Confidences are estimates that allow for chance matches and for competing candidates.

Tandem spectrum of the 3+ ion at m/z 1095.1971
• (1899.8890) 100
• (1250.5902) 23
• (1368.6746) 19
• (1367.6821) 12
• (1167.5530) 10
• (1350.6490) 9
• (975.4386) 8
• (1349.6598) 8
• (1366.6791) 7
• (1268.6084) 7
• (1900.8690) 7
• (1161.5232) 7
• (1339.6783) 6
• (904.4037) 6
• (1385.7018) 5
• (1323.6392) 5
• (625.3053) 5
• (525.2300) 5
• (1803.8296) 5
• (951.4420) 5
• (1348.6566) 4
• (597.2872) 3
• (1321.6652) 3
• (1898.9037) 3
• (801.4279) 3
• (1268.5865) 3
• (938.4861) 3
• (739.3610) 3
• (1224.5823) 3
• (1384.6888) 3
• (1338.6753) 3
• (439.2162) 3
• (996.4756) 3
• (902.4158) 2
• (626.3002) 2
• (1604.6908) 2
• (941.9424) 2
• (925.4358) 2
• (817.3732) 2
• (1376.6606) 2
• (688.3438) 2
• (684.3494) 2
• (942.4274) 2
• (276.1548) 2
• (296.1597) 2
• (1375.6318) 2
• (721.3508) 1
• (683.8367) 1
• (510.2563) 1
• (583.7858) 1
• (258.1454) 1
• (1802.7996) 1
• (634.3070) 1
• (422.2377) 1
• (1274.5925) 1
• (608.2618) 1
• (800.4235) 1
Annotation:
y18+ 1899.8890
b13-NH3+ 13C 1368.6746
b13-NH3+ 1367.6821
b11-NH3+ 1167.5530
y9+ 975.4386
b13-H2O+ 1366.6791
b12-NH3+ 1268.6084
y10+ 1161.5232
y8+ 904.4037
PPTGGD internal 525.2300
y5+ 597.2872
b8-NH3+ 801.4279
b9-NH3+ 938.4861
y23-H2O++ 1224.5823
b13+ 1384.6888
y3+ 439.2162
b20-H2O++ 996.4756
y15+ 1604.6908
y18-NH3++ 941.9424
y7+ 817.3732
y12++ 688.3438
b13-NH3++ 684.3494
y2+ 276.1548
PPT internal 296.1597
y12+ 1375.6318
b13-H2O++ 683.8367
y4+ 510.2563
b11-H2O++ 583.7858
y2-H2O+ 258.1454
y17+ 1802.7996
b12-H2O++ 634.3070
y11+ 1274.5925
Top hit: QPAGITHLHNDTVPPTGGDTLWASGYSAYEK (90%)
Modifications: none
Theoretical neutral mass: 3282.5582 Da
Explained intensity: 67%
Cleavages seen: 13 of 30
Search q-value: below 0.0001
Protein: TauD/TfdA-like domain-containing protein (SMACR_12729, A0A8S8ZL79)
Location: 194-224
Observed mass: 3282.569 Da

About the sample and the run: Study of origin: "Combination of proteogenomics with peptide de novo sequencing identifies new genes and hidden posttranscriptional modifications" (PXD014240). In terms of species, the sample is from Sordaria macrospora. Experimental condition: strain: R19027 (wild type); genotype: wild type; genome: PRJNA391581; material: mycelium; time: 7 days; medium: BMM liquid medium; method: trypsin digestion, pH 8. Enzyme: trypsin.